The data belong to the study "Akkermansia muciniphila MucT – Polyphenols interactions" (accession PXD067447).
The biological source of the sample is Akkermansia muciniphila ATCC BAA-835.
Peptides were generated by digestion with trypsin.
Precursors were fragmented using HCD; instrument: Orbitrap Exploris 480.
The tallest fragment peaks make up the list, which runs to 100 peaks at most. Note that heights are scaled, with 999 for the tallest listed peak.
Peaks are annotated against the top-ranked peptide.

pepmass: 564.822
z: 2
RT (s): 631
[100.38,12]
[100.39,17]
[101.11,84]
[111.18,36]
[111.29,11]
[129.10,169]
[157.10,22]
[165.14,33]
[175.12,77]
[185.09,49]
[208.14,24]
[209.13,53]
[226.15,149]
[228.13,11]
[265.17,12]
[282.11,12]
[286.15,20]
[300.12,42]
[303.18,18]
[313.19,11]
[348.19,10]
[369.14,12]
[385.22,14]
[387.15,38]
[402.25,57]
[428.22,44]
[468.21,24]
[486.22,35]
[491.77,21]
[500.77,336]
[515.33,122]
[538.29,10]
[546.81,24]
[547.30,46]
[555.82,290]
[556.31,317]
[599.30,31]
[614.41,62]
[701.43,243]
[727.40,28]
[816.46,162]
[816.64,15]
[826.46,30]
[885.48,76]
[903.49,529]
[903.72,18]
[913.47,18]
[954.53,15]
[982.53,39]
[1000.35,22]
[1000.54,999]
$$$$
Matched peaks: 175.12: y1+ +R, 303.18: y2+ +Q, 402.25: y3+ +V, 515.33: y4+ +I, 701.43: y6+ +SV, 816.46: y7+ +D, 903.49: y8+ +S, 1000.54: y9+ +P, 500.77: y9++, 226.15: b2+ +KP, 313.19: b3+ +S, 428.22: b4+ +D, 727.40: b7+ +SVI, 954.53: b9+ +VQ, 286.15: y2-NH3+, 385.22: y3-NH3+, 885.48: y8-H2O+, 982.53: y9-H2O+, 491.77: y9-H2O++, 208.14: b2-H2O+, 209.13: b2-NH3+, 101.11: a1+, 555.82: precursor-H2O++, 556.31: precursor-NH3++, 157.10: internal-PS-CO, 185.09: internal-PS, 228.13: internal-VQ, 282.11: internal-PSD-H2O, 300.12: internal-PSD, 387.15: internal-PSDS, 486.22: internal-PSDSV, 599.30: internal-PSDSVI
Candidates:
1) KPSDSVIVQR	high, 99%
Modified residues: none
Formula: C48H85N15O16
Monoisotopic mass: 1127.6299 Da
Intensity explained: 87%
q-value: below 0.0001
Protein match: Large ribosomal subunit protein uL2 (rplB, B2UMT7)
Location: 265-274
Precursor neutral mass: 1127.629 Da
Order not fixed by the main ion series: S5-V6